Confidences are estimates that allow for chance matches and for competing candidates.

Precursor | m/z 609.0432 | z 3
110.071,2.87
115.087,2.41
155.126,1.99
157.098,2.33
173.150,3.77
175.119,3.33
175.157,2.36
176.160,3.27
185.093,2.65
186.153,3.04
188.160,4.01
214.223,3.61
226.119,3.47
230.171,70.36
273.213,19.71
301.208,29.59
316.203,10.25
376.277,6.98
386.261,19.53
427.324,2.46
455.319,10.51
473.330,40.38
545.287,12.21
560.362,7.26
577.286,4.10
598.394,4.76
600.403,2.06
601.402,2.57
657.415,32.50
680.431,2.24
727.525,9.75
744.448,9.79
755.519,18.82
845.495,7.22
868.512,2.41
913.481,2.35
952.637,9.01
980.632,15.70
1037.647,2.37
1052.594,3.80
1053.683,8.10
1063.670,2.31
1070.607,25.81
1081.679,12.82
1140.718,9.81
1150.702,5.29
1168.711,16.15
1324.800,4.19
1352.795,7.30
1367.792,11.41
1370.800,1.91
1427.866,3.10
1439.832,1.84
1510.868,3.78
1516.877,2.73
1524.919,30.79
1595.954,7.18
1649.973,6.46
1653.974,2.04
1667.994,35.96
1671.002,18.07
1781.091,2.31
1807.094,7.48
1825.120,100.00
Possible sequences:
- (tmt)-APK(tmt)PQTSPSPK(tmt) (prob. 99%)
Molecular formula: C74[13C]12H144N17[15N]3O22 | Theoretical neutral mass: 1824.1078 Da | Error: +0.0 ppm | Matched intensity: 73% | Bond coverage: 9 of 10 | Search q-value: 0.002 | Species: Homo sapiens | Cleavage: one end was not made by the enzyme | Residues whose order the peaks leave open: P4-Q5
Assignments: 157.098 internal SP-CO, 185.093 internal SP, 226.119 internal PQ, 230.171 cleaved tag, 273.213 a1+, 301.208 b1+, 376.277 y1+, 455.319 y2-H2O+, 473.330 y2+, 560.362 y3+, 657.415 y4+, 680.431 internal PK(tmt)PQ, 727.525 a3+, 744.448 y5+, 755.519 b3+, 845.495 y6+, 868.512 internal PK(tmt)PQTS, 952.637 a5+, 980.632 b5+, 1052.594 y8-H2O+, 1053.683 a6+, 1063.670 b6-H2O+, 1070.607 y8+, 1081.679 b6+, 1140.718 a7+, 1150.702 b7-H2O+, 1168.711 b7+, 1324.800 a9+, 1352.795 b9+, 1427.866 y9+, 1524.919 y10+, 1825.120 precursor+

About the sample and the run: The specimen is from Homo sapiens. Recorded for this sample: strain: iPSC line with NKX2-1 GFP and SFTPC tdTomato reporters; material: iPSC-derived alveolar epithelial type 2 cells; genotype: doxycycline-inducible KRAS G12D in AAVS1; extract: whole proteome; tmt mix: doxycycline vs vehicle. The digesting enzyme was trypsin. Instrument for these spectra: Q Exactive HF-X. Multiply charged fragments may be listed at their singly charged m/z, since the data were charge-deconvoluted.